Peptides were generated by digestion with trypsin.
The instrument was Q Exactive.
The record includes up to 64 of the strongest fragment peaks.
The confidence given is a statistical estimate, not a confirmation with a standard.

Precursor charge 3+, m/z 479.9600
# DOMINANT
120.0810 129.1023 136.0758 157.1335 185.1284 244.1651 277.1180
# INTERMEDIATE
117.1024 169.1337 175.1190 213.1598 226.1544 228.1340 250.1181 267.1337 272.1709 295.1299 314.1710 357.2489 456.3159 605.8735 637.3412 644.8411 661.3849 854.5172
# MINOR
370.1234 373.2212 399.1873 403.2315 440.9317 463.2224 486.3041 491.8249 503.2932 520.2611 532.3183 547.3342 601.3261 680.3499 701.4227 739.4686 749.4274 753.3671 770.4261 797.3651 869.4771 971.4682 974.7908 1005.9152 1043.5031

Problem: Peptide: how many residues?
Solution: It has 13 residues.

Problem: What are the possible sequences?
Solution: VQVEKGDLIVIPK (0.99)

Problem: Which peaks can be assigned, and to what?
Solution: 244.1651 = y2; 357.2489 = y3; 456.3159 = y4; 605.8735 = y11++; 228.1340 = b2; 869.4771 = b8; 129.1023 = y1-H2O; 226.1544 = y2-H2O; 547.3342 = y10-H2O++; 661.3849 = y12-NH3++